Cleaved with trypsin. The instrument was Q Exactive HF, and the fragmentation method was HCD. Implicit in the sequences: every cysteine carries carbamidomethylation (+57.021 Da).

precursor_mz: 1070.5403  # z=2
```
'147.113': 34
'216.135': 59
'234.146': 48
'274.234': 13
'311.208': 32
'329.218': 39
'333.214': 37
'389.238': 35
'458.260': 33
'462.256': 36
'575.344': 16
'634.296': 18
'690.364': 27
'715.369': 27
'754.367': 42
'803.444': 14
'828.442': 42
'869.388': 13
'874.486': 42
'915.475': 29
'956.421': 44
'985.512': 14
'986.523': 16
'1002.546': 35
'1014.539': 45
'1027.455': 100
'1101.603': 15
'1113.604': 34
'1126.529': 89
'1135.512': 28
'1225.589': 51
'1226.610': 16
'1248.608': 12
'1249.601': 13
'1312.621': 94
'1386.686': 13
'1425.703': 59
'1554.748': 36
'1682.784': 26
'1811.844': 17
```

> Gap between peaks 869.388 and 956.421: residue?
Observed 87.033, residue mass 87.032, matched to serine (S).

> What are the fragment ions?
147.113 y1 +K, 234.146 y2 +S, 333.214 y3 +V, 462.256 y4 +E, 754.367 y6 +YE, 869.388 y7 +D, 956.421 y8 +S, 1027.455 y9 +A, 1126.529 y10 +V, 1225.589 y11 +V, 1312.621 y12 +S, 1425.703 y13 +L, 1554.748 y14 +E, 1682.784 y15 +Q, 1811.844 y16 +E, 216.135 b2 +SK, 329.218 b3 +L, 458.260 b4 +E, 715.369 b6 +QE, 828.442 b7 +L, 915.475 b8 +S, 1014.539 b9 +V, 1113.604 b10 +V, 1386.686 b13 +ASD, 311.208 b3-H2O

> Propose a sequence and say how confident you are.
SKLEQELSVVASDYEEVSK
Match probability: 99%

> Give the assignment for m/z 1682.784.
The ion observed at m/z 1682.784 is y15. It represents the last 15 residues (QELSVVASDYEEVSK), charge 1+.

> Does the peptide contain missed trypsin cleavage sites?
Uncut after K2; total 1.